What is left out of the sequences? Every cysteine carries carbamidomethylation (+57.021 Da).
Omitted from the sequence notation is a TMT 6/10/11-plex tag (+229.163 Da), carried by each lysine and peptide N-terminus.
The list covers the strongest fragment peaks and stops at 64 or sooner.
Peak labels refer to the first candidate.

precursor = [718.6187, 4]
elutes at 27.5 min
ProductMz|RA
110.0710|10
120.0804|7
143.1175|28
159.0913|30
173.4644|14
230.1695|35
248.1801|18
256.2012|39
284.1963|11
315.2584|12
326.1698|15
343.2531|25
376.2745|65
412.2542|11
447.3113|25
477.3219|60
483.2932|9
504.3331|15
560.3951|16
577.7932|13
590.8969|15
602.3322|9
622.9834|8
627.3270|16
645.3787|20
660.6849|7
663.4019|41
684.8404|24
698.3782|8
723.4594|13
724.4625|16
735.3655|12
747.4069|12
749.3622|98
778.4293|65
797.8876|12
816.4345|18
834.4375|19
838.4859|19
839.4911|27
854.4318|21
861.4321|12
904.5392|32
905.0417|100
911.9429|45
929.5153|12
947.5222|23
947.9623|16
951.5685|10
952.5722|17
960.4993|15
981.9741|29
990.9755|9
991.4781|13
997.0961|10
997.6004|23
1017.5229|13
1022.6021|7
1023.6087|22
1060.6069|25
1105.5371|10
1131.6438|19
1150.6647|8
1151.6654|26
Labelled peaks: 376.2745 = y1 | 477.3219 = y2 | 663.4019 = y3 | 778.4293 = y4 | 602.3322 = b4 | 861.4321 = b6 | 960.4993 = b7 | 1017.5229 = b8 | 577.7932 = b9^2 | 627.3270 = b10^2 | 684.8404 = b11^2 | 749.3622 = b12^2 | 797.8876 = b13^2 | 854.4318 = b14^2 | 911.9429 = b15^2 | 990.9755 = b17^2 | 947.9623 = y15-NH3^2 | 981.9741 = b17-H2O^2 | 326.1698 = PLD internal | 110.0710 = Imm-H | 159.0913 = Imm-W | 230.1695 = cleaved tag | 991.4781 = b17^2+i
Top candidate: GDTVCVVGHVDEPLDASIDWTK
Est. probability: 0.99
Mods: only the fixed ones
Theoretical neutral mass: 2870.4526 Da
Precursor error: -2.4 ppm
Cleavages seen: 16 of 21
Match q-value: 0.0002
From protein: LSM2-LSM8 complex subunit LSM8 (LSM8, G0SEY1)
Location: 66-87
Organism: Chaetomium thermophilum
Precursor neutral mass: 2870.446 Da

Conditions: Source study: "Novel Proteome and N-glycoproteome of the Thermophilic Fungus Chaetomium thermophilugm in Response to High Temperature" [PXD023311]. Origin (species): Thermochaetoides thermophila. Proteins were subjected to digestion with trypsin. Instrument = Q Exactive Plus; fragmentation = HCD.